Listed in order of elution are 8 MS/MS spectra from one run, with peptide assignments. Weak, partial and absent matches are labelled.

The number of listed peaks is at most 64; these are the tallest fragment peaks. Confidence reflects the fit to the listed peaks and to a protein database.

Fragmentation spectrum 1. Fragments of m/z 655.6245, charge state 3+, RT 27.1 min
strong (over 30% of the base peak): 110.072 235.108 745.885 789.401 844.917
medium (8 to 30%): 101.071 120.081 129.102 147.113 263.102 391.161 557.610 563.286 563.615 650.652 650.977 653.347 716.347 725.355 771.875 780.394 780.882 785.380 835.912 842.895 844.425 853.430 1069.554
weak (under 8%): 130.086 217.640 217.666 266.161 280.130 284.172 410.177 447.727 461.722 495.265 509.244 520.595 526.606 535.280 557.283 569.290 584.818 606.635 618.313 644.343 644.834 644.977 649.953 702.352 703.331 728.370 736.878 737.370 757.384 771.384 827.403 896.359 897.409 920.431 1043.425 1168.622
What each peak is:
mz,ion
147.11,y1 +K
896.36,y9
1043.43,y10 +F
785.38,b6
461.72,b7^2 +H
129.10,y1-H2O
130.09,y1-NH3
757.38,a6
649.95,precursor-NH3^3
101.07,imm. Q
110.07,imm. H
120.08,imm. F
Putative IDs:
1) EREEQIHFSN(deam)DSNSSGK [40%]
2) EREEQIHFSNDSN(deam)SSGK [30%]
Precursor neutral mass: 1963.852 Da

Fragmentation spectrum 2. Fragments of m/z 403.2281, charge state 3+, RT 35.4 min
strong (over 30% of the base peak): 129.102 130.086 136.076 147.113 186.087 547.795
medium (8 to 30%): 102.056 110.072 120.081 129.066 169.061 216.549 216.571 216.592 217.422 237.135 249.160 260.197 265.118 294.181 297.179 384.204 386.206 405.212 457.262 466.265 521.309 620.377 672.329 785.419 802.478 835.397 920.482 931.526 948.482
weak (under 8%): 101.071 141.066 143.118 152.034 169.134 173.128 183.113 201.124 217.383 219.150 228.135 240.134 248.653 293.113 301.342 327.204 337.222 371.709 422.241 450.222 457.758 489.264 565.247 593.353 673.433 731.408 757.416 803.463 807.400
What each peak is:
mz,ion
147.11,y1 +K
260.20,y2 +L
673.43,y6
337.22,y6^2
802.48,y7 +E
931.53,y8 +E
466.27,y8^2
547.80,y9^2 +Y
948.48,b8
129.10,y1-H2O
130.09,y1-NH3
457.26,y8-H2O^2
249.16,a2
920.48,a8
102.06,imm. E
136.08,imm. Y
Putative IDs:
1) IYEETRGVLK [99%]
Formula: C54H90N14O17; Mass error: +1.4 ppm; Precursor neutral mass: 1206.662 Da; Cleavage: one end was not made by the enzyme

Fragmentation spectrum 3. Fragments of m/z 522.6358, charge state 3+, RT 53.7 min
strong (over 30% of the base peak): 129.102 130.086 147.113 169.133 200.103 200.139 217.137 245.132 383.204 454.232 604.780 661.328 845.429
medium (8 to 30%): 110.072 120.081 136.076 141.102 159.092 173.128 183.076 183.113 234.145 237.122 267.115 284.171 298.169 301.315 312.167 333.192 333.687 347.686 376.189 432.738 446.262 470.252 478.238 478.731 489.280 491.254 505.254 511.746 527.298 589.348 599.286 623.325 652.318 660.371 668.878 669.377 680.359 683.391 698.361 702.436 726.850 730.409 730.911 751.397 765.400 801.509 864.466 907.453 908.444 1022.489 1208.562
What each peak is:
mz,ion
147.11,y1 +K
702.44,y6
801.51,y7 +V
683.39,y12^2
623.33,b5
312.17,b5^2
347.69,b6^2 +A
765.40,b7 +A
383.20,b7^2
864.47,b8 +V
432.74,b8^2
489.28,b9^2 +L
129.10,y1-H2O
130.09,y1-NH3
183.11,b2-H2O
173.13,a2
110.07,imm. H
Putative IDs:
1) SLERHAAVLVETIK [99%]
Formula: C69H120N20O21; Mass error: -5.2 ppm; Protein: CLIP-associating protein 2 (Clasp2, Q8BRT1); Precursor neutral mass: 1564.886 Da; Cleavage: one end was not made by the enzyme

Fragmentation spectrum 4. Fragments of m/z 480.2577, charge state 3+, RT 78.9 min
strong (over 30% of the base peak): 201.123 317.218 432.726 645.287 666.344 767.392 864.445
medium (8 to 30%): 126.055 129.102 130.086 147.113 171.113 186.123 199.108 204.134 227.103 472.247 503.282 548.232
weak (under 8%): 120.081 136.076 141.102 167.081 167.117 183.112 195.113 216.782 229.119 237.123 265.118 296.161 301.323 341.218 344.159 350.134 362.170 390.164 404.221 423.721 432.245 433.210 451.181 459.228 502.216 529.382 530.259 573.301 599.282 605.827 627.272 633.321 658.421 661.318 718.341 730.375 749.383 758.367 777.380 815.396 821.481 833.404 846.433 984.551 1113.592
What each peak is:
mz,ion
147.11,y1 +K
529.38,y4 +LIR
658.42,y5 +E
821.48,y6 +Y
984.55,y7 +Y
1113.59,y8 +E
605.83,y9^2 +P
404.22,y9^3
229.12,b2 +DL
129.10,y1-H2O
130.09,y1-NH3
201.12,a2
136.08,imm. Y
Putative IDs:
1) DLPEYYELIRK [90%]
Formula: C67H103N15O20; Mass error: +0.6 ppm; Protein: SWI/SNF-related matrix-associated actin-dependent regulator of chromatin subfamily A member 2 (Smarca2, Q6DIC0); Precursor neutral mass: 1437.751 Da

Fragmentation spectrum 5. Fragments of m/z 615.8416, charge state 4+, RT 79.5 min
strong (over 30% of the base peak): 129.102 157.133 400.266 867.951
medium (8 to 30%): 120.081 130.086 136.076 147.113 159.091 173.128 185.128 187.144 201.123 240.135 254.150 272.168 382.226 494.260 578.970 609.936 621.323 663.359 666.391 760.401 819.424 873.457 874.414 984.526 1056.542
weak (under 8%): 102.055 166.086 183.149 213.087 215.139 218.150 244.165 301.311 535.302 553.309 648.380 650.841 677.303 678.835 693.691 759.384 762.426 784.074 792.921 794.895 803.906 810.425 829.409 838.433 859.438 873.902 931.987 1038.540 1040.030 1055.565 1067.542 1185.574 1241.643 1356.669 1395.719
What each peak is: no assignments
Putative IDs: unidentified
Precursor neutral mass: 2459.337 Da

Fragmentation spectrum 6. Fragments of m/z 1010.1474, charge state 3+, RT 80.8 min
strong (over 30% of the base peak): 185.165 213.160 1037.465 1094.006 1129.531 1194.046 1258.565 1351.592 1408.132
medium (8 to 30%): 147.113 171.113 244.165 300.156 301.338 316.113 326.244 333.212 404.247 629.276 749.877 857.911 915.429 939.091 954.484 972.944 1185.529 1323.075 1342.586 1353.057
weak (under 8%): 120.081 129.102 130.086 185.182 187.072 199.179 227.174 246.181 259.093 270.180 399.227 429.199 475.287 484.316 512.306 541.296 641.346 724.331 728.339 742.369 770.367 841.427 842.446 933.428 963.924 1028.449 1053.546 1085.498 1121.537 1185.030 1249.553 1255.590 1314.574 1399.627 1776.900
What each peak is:
mz,ion
147.11,y1 +K
246.18,y2 +V
333.21,y3 +S
404.25,y4 +A
475.29,y5 +A
954.48,y10
1053.55,y11 +V
749.88,y15^2
857.91,y17^2 +SE
915.43,y18^2 +D
972.94,y19^2 +D
1094.01,y21^2 +LE
1129.53,y22^2 +A
1194.05,y23^2 +E
1258.57,y24^2 +E
1323.08,y25^2 +E
1351.59,y26^2 +G
1408.13,y27^2 +L
939.09,y27^3
213.16,b2 +VL
326.24,b3 +L
512.31,b5 +GE
641.35,b6 +E
841.43,b8 +EA
1037.47,b19^2
129.10,y1-H2O
130.09,y1-NH3
963.92,y19-H2O^2
1028.45,y20-H2O^2
1085.50,y21-NH3^2
1185.03,y23-H2O^2
1185.53,y23-NH3^2
1249.55,y24-H2O^2
1314.57,y25-NH3^2
1342.59,y26-H2O^2
1399.63,y27-NH3^2
185.17,a2
171.11,internal LG
187.07,internal GE
199.18,internal LL-CO
227.17,internal LL
259.09,internal EE
300.16,internal LGE
316.11,internal GEE
429.20,internal LGEE
120.08,imm. F
Putative IDs:
1) VLLGEEEALEDDSESRSDVSSSAFAASVK as its M+1 isotope [99%]
Formula: C126H203N33O53; Protein: Huntingtin (Htt, P42859); Precursor neutral mass: 3027.420 Da (M+1 peak)

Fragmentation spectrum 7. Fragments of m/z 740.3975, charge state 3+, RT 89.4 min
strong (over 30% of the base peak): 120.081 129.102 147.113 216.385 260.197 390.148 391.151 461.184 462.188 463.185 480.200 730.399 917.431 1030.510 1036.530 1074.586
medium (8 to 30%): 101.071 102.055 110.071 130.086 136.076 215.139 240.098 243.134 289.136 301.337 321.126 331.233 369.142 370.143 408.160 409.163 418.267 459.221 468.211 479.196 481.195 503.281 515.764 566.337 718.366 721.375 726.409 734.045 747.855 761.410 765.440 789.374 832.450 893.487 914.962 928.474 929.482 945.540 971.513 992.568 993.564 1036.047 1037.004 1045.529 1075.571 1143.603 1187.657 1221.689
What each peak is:
mz,ion
147.11,y1 +K
761.41,y6
832.45,y7 +A
945.54,y8 +I
1074.59,y9 +E
1187.66,y10 +I
789.37,b7
917.43,b8 +Q
459.22,b8^2
1030.51,b9 +L
515.76,b9^2
1143.60,b10 +I
914.96,b16^2
971.51,b17^2 +L
1036.05,b18^2 +E
129.10,y1-H2O
130.09,y1-NH3
929.48,y16-NH3^2
734.05,precursor-NH3^3
101.07,imm. Q
102.06,imm. E
Putative IDs:
1) SRVESTEQLIEIASRELEK as its M+2 isotope [99%]
Formula: C93H161N27O35; Protein: Laminin subunit gamma-1 (Lamc1, P02468); Precursor neutral mass: 2218.171 Da (M+2 peak)

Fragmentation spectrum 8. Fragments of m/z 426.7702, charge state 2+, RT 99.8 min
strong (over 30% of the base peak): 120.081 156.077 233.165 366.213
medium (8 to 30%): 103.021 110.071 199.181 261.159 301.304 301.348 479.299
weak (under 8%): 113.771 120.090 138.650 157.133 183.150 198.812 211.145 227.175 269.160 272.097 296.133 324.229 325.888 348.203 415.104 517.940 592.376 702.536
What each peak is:
mz,ion
156.08,y1 +H
269.16,y2 +L
366.21,y3 +P
479.30,y4 +I
592.38,y5 +I
261.16,b2 +FL
348.20,y3-H2O
233.17,a2
183.15,internal IP-CO
199.18,internal LI-CO
211.15,internal IP
227.18,internal LI
324.23,internal IIP
110.07,imm. H
120.08,imm. F
Putative IDs:
1) FLIIPLH [99%]
Formula: C44H69N9O8; Mass error: -1.2 ppm; Protein: ATP-dependent DNA/RNA helicase DHX36 (Dhx36, Q8VHK9); Precursor neutral mass: 851.526 Da; Cleavage: one end was not made by the enzyme

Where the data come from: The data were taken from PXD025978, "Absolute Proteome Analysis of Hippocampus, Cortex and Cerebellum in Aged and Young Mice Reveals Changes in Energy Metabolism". Organism: Mus musculus. Experimental condition: strain: C57BL/10J; extract: SDS lysate, MED FASP LysC and trypsin digest. Proteolysis was carried out with trypsin. Tandem mass spectra were obtained on Q Exactive HF by means of HCD fragmentation.